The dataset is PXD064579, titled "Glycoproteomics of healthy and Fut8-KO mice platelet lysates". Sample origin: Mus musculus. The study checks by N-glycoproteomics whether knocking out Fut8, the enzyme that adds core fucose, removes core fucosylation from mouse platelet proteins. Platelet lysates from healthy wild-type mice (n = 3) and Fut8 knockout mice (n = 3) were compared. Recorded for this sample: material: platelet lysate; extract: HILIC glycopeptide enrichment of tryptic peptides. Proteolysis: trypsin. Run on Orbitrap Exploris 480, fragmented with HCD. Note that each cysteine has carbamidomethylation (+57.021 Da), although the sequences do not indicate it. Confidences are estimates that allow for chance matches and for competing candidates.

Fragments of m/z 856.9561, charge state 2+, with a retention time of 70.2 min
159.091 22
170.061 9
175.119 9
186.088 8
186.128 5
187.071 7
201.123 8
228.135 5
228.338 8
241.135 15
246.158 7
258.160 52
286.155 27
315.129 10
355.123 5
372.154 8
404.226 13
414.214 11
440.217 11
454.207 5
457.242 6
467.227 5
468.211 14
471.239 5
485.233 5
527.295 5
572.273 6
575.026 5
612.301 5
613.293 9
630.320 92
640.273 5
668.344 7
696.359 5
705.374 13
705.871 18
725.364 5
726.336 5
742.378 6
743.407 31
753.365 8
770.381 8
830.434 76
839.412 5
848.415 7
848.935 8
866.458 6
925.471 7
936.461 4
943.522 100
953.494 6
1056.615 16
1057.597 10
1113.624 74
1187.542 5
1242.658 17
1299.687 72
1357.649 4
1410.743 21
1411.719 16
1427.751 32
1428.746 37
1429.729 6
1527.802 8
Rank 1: WVQGEGILSLPEGTAR
Confidence: almost certain
Modified residues: none
Calculated monoisotopic mass: 1711.8893 Da
Explained intensity: 79%
Backbone bonds with an ion: 12 of 15
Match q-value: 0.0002
Protein: Polyunsaturated fatty acid lipoxygenase ALOX12 (Alox12, P39655)
Position in protein: 99-114
Taxon: Mus musculus
Precursor neutral mass: 1711.898 Da
Annotation: 159.091 = imm. W; 175.119 = y1; 186.088 = QG internal; 187.071 = GE internal; 201.123 = LS internal; 228.135 = VQ internal; 246.158 = y2; 258.160 = a2; 286.155 = b2; 315.129 = QGE internal; 372.154 = QGEG internal; 404.226 = y4; 414.214 = b3; 454.207 = b4-NH3; 471.239 = b4; 612.301 = y6-H2O; 613.293 = y6-NH3; 630.320 = y6; 640.273 = b6-NH3; 705.374 = y14-H2O^2; 705.871 = y14-NH3^2; 743.407 = y7; 753.365 = b7-NH3; 770.381 = b7; 830.434 = y8; 943.522 = y9; 1056.615 = y10; 1113.624 = y11; 1242.658 = y12; 1299.687 = y13; 1410.743 = y14-NH3; 1427.751 = y14; 1428.746 = y14+i